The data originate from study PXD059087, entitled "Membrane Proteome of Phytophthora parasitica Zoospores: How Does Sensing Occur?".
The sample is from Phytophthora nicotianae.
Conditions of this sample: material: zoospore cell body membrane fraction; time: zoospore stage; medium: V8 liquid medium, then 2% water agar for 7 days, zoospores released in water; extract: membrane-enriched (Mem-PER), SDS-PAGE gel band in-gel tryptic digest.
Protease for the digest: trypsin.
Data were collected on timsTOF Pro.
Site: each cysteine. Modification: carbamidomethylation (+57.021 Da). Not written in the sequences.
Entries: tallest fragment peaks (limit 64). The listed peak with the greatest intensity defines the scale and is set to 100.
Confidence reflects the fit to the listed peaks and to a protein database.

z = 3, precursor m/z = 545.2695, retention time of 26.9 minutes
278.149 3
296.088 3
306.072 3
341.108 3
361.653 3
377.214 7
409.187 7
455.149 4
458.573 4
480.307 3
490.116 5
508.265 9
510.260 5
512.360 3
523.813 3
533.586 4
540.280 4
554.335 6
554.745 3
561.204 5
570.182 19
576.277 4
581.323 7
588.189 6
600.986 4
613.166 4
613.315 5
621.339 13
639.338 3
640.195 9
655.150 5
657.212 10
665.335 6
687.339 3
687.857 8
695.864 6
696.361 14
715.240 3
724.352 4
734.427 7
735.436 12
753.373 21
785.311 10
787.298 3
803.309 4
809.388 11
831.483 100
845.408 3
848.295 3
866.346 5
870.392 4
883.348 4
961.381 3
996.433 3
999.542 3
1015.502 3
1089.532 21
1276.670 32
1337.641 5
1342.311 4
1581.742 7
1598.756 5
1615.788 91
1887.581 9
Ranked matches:
1. QDNDDSKPLLMVMK | 99%
PTMs: none | Elemental formula: C68H116N18O24S2 | Calculated monoisotopic mass: 1632.7851 Da | Share of listed intensity explained: 46% | Backbone bonds with an ion: 10 of 13 | Observed mass: 1632.787 Da
Assignments:
278.15: y_2
508.27: y_4
621.34: y_5
734.43: y_6
831.48: y_7
523.81: y_9 2+
581.32: y_10 2+
1276.67: y_11
695.86: y_12 2+
753.37: y_13 2+
588.19: b_5
803.31: b_7
687.34: y_12-NH3 2+
341.11: b_3-NH3
455.15: b_4-H2O
570.18: b_5-H2O
657.21: b_6-H2O
785.31: b_7-H2O
883.35: b_8-NH3
996.43: b_9-NH3
554.34: internal PLLMV